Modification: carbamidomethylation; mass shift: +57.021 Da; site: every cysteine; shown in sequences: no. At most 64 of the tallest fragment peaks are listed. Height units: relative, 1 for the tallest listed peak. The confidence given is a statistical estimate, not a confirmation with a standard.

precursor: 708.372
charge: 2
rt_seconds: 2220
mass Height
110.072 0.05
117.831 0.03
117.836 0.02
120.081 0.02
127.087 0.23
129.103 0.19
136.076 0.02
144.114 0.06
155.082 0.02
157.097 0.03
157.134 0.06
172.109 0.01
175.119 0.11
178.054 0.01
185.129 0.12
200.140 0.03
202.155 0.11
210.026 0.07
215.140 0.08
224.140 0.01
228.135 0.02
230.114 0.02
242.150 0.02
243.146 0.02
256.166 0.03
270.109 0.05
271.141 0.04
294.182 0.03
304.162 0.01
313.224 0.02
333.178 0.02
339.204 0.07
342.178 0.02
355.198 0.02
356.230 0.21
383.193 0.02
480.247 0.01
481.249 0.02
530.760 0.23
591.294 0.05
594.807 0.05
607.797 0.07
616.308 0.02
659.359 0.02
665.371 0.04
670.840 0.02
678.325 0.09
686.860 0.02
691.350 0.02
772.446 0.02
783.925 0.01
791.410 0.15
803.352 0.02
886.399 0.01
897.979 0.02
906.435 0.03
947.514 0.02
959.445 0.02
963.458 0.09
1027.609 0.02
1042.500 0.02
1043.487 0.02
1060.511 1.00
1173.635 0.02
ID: LAK(carb)PGDLSGMVER
P(correct): 0.50
Not ruled out: (carb)-LAKPGDLSGMVER [0.40]
Positional isomers that this scan does not fully resolve.
Protein match: Putative Ubiquinone/menaquinone biosynthesis methyltransferase UbiE (NITINOP_1526, A0A0S4KR78) | Measured neutral mass: 1414.729 Da
Fragment ions for the leading candidate: 127.087 int. PG-CO, 155.082 int. PG, 157.134 a2, 175.119 y1, 185.129 b2, 243.146 int. AK(carb), 270.109 int. PGD, 304.162 y2, 339.204 b3-NH3, 356.230 b3, 383.193 int. PGDL, 530.760 y10²⁺, 591.294 y5, 607.797 y11-NH3²⁺, 616.308 y11²⁺, 678.325 y6, 791.410 y7, 906.435 y8, 963.458 y9, 1042.500 y10-H2O, 1043.487 y10-NH3, 1060.511 y10

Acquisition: Sample from Candidatus Nitrospira inopinata. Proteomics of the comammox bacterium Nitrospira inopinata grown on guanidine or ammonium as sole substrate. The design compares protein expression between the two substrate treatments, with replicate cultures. Peptides were generated by digestion with trypsin. Recorded with HCD fragmentation (instrument: Q Exactive HF).